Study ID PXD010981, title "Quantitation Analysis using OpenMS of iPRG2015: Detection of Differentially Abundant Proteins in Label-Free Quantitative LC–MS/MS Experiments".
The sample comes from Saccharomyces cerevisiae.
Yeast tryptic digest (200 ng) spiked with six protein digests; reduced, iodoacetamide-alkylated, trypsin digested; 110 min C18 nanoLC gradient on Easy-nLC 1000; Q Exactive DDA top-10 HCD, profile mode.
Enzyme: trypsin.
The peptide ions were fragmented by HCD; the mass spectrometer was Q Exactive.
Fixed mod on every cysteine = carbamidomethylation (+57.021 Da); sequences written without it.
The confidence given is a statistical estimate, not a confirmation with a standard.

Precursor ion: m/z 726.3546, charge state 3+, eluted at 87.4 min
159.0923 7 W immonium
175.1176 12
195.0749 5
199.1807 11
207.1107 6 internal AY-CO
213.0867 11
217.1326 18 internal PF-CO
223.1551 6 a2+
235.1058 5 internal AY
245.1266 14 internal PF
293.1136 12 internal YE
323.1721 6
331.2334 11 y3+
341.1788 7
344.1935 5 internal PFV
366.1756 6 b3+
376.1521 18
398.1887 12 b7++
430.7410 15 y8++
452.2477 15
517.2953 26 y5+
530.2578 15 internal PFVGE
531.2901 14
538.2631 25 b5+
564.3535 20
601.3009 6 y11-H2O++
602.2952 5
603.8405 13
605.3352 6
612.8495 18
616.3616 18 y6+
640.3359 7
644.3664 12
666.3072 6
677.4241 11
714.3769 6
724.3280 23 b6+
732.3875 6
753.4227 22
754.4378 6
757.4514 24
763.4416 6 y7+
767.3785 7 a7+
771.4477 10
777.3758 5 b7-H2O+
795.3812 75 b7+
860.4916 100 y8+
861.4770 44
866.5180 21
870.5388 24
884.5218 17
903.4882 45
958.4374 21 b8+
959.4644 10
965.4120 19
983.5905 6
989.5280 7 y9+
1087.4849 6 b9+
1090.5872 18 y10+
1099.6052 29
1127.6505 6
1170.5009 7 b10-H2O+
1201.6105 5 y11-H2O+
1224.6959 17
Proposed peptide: HIDTAWAYETEPFVGEAIK
Estimated probability: 99%
Mods: none | Molecular formula: C101H145N23O31 | Matched intensity: 49% | Cleavages seen: 12 of 18 | Observed mass: 2176.042 Da